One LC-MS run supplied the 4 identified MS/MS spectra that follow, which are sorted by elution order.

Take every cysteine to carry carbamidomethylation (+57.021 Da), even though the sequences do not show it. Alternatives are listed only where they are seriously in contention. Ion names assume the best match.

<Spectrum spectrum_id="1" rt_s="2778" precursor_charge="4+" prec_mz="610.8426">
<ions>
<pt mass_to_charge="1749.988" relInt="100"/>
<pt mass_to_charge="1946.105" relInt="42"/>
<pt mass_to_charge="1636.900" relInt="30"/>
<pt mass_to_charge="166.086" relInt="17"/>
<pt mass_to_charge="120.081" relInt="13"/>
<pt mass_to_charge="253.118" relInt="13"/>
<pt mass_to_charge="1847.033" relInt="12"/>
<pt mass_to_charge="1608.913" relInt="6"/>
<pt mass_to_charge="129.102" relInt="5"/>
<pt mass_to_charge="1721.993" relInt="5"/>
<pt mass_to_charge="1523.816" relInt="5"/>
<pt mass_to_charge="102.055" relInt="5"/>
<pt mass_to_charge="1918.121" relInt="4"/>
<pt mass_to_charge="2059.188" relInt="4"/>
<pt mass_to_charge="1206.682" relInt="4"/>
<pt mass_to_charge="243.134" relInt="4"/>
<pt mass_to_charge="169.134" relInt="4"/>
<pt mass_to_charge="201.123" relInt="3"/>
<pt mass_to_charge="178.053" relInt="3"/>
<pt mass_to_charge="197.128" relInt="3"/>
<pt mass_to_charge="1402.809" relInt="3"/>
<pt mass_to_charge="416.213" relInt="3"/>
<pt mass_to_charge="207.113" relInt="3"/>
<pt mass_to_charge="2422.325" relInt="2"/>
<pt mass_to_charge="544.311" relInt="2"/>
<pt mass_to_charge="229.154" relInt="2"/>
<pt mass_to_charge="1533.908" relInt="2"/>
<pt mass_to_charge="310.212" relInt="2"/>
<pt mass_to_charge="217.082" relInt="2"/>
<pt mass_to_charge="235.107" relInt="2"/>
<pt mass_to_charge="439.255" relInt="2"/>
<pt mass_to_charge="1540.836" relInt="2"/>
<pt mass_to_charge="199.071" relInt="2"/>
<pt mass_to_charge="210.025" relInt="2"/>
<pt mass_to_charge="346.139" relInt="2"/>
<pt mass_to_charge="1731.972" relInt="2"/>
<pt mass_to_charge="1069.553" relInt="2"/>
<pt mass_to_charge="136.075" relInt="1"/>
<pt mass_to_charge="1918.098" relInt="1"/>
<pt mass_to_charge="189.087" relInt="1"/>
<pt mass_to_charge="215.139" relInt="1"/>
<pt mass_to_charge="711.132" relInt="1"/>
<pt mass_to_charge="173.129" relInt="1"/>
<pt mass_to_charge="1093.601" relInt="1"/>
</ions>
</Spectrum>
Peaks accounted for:
- Imm-E, 102.06
- Imm-F, 120.08
- y1, 166.09
- int(PV-CO), 169.13
- a2, 189.09
- int(PV), 197.13
- b2-H2O, 199.07
- int(LE-CO), 215.14
- b2, 217.08
- y2-H2O, 235.11
- int(LE), 243.13
- y2, 253.12
- int(LPV), 310.21
- b4, 416.21
- int(PVLE), 439.26
- b5, 544.31
- b10, 1069.55
- b14, 1523.82
- a15, 1608.91
- b15, 1636.90
- a16, 1721.99
- b16-H2O, 1731.97
- b16, 1749.99
- b17, 1847.03
- a18, 1918.12
- b18, 1946.11
- b19, 2059.19
First choice: SEKAKPALEDLRQGLLPVLESF
Certainty: very high, 99%

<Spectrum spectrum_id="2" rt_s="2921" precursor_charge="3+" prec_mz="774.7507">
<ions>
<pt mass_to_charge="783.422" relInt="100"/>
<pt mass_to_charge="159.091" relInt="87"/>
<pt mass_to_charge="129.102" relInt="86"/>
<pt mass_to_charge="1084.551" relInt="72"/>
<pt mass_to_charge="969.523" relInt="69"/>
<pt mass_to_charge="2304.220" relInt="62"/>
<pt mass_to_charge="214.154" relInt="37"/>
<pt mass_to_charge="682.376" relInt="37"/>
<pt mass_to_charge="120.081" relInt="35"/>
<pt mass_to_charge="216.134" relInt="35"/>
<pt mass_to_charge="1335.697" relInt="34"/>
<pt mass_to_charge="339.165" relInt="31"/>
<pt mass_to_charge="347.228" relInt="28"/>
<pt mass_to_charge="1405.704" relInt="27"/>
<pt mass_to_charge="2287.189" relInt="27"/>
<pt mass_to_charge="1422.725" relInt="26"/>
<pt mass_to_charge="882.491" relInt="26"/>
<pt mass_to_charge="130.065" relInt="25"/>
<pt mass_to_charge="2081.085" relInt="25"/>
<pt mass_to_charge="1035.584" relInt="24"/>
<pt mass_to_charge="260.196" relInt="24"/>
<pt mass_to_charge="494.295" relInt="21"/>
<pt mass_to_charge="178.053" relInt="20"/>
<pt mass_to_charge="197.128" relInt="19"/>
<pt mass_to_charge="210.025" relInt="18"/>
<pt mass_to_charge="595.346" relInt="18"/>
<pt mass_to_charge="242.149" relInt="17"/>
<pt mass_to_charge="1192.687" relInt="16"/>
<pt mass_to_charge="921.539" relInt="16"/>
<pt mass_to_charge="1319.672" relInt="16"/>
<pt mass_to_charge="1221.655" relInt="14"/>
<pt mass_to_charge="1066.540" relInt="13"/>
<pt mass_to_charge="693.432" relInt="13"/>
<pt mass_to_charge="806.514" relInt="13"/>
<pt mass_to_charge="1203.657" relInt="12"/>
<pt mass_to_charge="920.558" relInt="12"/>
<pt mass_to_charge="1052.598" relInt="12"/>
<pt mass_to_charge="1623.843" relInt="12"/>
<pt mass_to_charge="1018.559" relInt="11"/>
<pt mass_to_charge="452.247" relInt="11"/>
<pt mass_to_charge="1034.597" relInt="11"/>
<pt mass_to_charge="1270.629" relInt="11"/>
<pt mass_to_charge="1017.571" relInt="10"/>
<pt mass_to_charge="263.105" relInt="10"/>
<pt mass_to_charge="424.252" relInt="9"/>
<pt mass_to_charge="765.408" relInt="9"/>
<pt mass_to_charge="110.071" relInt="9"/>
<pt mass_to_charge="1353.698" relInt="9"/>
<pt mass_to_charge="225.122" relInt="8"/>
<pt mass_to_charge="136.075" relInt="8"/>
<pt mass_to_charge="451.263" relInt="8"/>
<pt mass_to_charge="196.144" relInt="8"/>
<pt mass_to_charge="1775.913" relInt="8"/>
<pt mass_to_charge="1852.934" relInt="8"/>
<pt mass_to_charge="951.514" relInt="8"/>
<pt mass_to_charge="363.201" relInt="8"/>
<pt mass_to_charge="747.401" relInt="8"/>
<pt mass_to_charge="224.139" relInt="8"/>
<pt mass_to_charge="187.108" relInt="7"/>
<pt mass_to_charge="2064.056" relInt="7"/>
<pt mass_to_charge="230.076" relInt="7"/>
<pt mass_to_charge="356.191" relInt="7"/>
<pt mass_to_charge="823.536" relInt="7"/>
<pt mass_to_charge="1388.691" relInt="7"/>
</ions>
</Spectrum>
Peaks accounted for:
- Imm-F, 120.08
- Imm-W, 159.09
- int(SV), 187.11
- a2, 214.15
- int(SK), 216.13
- b2-H2O, 224.14
- b2-NH3, 225.12
- int(DN), 230.08
- b2, 242.15
- y2, 260.20
- b3-NH3, 339.17
- y3, 347.23
- b3, 356.19
- int(FSK), 363.20
- b4-H2O, 451.26
- b4-NH3, 452.25
- y4, 494.30
- y5, 595.35
- y6, 682.38
- b6-NH3, 693.43
- y7-H2O, 765.41
- y7, 783.42
- b7-NH3, 806.51
- b7, 823.54
- y8, 882.49
- b8-H2O, 920.56
- b8-NH3, 921.54
- y9-H2O, 951.51
- y9, 969.52
- b9-H2O, 1034.60
- b9-NH3, 1035.58
- b9, 1052.60
- y10-H2O, 1066.54
- y10, 1084.55
- b10-NH3, 1221.66
- y11, 1270.63
- b11-H2O, 1335.70
- b12-H2O, 1422.73
- b14-NH3, 1623.84
- y18-NH3, 2064.06
- y18, 2081.09
First choice: QLNLKLLDNWDSVTSTFSKL
Certainty: very high, 99%

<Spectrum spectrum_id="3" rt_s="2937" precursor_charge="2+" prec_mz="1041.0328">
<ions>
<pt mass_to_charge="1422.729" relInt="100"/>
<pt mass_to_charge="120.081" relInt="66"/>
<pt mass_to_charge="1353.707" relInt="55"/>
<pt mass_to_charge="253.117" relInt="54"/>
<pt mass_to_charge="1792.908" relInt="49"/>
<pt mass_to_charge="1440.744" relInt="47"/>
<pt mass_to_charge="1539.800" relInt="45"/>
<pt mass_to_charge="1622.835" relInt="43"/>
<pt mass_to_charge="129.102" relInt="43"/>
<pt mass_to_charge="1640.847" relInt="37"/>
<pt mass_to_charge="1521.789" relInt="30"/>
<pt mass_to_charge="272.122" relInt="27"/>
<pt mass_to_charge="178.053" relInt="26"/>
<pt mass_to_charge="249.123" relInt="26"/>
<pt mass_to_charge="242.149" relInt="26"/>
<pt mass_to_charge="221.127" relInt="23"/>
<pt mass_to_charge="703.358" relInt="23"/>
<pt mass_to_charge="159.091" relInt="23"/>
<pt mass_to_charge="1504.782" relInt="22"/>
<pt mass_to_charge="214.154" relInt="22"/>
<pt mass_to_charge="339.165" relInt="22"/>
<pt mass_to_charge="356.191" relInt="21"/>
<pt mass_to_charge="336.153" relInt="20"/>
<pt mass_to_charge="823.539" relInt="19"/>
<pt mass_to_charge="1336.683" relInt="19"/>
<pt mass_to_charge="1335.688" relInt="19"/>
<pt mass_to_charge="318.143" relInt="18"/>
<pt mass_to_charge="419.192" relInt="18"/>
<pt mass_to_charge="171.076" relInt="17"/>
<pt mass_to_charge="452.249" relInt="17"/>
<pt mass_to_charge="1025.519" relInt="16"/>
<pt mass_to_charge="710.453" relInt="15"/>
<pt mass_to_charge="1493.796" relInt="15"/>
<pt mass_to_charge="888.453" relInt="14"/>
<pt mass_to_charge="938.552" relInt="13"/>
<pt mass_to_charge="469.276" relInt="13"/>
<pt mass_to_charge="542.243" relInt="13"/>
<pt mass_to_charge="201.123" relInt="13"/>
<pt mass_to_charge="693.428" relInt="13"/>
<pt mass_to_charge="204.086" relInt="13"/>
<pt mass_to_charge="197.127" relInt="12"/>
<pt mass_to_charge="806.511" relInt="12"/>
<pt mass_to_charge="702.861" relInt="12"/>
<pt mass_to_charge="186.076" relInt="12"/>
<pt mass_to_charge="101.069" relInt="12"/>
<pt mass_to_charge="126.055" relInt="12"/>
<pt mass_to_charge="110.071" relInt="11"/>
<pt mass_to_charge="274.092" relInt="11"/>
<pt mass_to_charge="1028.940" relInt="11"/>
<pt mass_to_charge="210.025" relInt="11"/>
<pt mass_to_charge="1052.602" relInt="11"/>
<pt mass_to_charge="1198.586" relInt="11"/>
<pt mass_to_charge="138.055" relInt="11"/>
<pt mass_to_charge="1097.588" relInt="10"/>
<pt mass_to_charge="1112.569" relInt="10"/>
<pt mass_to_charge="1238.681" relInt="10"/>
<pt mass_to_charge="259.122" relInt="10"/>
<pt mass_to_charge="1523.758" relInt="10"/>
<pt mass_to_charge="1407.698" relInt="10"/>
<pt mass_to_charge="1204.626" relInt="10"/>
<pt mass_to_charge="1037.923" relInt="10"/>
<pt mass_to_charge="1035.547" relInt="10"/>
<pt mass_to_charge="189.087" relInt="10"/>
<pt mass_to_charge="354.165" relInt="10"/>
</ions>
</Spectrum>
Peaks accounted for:
- a1, 101.07
- Imm-F, 120.08
- Imm-W, 159.09
- int(TS-H2O), 171.08
- int(TS), 189.09
- int(VT), 201.12
- a2, 214.15
- int(TF-CO), 221.13
- b2, 242.15
- int(TF), 249.12
- y2, 253.12
- y3-H2O, 336.15
- b3-NH3, 339.17
- y3, 354.17
- b3, 356.19
- b4-NH3, 452.25
- b4, 469.28
- y5, 542.24
- b6-NH3, 693.43
- b6, 710.45
- b7-NH3, 806.51
- b7, 823.54
- b8, 938.55
- b9, 1052.60
- b10, 1238.68
- b11-H2O, 1335.69
- b11-NH3, 1336.68
- b11, 1353.71
- b12-H2O, 1422.73
- b12, 1440.74
- b13-H2O, 1521.79
- b13, 1539.80
- b14-H2O, 1622.84
- b14, 1640.85
First choice: QLNLKLLDNWDSVTSTFS
Certainty: very high, 99%

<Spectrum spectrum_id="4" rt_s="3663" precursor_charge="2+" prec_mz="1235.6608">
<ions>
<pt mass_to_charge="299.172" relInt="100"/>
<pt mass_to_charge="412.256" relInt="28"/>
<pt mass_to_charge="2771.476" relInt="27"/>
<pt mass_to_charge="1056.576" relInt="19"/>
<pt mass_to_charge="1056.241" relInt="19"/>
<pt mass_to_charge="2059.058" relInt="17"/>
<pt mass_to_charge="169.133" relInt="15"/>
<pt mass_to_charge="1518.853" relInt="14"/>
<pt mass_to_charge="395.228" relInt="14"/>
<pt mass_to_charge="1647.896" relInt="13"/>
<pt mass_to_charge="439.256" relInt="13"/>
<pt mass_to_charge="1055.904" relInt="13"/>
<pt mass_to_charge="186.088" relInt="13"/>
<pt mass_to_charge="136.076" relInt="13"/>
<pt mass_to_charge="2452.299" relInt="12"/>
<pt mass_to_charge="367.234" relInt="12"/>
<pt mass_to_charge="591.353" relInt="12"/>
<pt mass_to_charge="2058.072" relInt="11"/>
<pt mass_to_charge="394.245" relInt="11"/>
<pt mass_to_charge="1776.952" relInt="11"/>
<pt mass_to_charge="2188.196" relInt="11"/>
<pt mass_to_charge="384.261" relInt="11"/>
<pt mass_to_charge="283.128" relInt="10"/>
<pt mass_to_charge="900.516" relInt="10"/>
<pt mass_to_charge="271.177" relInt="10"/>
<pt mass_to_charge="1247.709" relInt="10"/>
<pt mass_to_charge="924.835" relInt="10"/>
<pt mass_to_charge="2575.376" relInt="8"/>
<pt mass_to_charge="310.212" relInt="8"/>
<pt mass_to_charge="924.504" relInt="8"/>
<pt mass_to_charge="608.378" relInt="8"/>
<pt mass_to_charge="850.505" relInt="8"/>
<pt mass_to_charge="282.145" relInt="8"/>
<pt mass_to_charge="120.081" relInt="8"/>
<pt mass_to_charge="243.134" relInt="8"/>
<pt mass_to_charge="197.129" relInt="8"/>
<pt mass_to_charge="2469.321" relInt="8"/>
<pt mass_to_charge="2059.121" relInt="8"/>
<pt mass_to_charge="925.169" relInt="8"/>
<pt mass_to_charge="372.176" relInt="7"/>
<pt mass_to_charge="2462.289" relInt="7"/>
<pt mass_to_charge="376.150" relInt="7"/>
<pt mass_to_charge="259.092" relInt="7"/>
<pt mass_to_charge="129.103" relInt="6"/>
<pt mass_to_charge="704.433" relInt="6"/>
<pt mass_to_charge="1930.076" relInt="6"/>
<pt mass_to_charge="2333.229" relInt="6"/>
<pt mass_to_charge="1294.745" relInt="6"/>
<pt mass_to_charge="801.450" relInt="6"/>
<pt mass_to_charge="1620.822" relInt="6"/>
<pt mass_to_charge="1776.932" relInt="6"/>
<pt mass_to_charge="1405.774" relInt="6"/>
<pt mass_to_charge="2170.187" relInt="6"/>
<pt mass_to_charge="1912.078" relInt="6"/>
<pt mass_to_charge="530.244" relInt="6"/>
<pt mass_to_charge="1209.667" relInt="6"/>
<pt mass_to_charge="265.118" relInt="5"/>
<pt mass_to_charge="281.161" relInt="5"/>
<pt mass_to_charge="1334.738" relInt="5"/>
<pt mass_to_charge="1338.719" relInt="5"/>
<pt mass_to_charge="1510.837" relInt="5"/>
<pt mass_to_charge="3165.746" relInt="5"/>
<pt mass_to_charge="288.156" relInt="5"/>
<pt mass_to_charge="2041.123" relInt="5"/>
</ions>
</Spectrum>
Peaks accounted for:
- Imm-F, 120.08
- Imm-Y, 136.08
- int(PV-CO), 169.13
- b2, 186.09
- int(PV), 197.13
- int(LE), 243.13
- int(EE), 259.09
- y2-H2O, 265.12
- a3, 271.18
- b3-H2O, 281.16
- b3-NH3, 282.15
- y2, 283.13
- b3, 299.17
- int(LPV), 310.21
- int(LEE), 372.18
- a4, 384.26
- b4-H2O, 394.25
- b4-NH3, 395.23
- b4, 412.26
- int(PVLE), 439.26
- b6-NH3, 591.35
- b6, 608.38
- b7-NH3, 704.43
- b8, 850.51
- b12-NH3, 1294.75
- y14, 1620.82
- b18-H2O, 1912.08
- b19-H2O, 2041.12
- y18, 2059.06
- b20-H2O, 2170.19
- b20, 2188.20
- b21-H2O, 2333.23
First choice: QGLLPVLESFKVSFLSALEEYT
Certainty: high, 90%

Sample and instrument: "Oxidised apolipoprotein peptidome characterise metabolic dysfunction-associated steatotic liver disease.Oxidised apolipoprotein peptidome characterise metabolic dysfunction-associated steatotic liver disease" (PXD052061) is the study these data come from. Source organism: Homo sapiens. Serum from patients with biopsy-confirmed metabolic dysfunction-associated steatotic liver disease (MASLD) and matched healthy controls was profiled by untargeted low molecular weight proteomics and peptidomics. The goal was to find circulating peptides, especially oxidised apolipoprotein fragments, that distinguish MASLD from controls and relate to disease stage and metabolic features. Recorded for this sample: material: serum. A protease was not used on the sample before the peptides were measured. The experiment used Q Exactive as its mass spectrometer.